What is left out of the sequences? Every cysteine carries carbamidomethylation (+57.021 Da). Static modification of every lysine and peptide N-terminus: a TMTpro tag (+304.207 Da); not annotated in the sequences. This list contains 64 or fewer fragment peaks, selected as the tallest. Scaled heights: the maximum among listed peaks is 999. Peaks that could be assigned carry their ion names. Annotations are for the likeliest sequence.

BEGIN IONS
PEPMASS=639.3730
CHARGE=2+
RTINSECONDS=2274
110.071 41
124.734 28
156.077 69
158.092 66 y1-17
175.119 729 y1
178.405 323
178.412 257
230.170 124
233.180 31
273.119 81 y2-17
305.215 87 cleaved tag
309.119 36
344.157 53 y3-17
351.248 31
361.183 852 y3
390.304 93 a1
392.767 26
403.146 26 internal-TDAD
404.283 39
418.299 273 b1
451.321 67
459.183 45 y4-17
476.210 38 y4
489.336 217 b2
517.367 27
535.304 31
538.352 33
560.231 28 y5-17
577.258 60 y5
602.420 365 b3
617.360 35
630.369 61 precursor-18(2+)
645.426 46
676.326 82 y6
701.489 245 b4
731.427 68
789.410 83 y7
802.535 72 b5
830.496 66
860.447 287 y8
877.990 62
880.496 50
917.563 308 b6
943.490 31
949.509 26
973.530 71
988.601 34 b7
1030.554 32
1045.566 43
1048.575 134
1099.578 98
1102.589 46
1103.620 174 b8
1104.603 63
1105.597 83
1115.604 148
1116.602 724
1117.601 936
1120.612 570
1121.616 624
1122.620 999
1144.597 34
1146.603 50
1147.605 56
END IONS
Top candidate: LALVTDADR
Conf.: near certain
Could also be: none in contention
Modifications: only the fixed ones; Elemental formula: C49[13C]7H97N13[15N]2O18; Monoisotopic mass: 1276.7312 Da; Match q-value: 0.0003; Source protein: Mechanosensitive cation channel TMEM63B (TMEM63B, Q5T3F8); Residues: 72-80; Organism: Homo sapiens; Observed mass: 1276.731 Da; Residues the ladder does not order: none

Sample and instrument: Organism of origin: Homo sapiens. Protein digestion was performed with trypsin. Fragmentation by HCD; spectra measured on Orbitrap Fusion Lumos.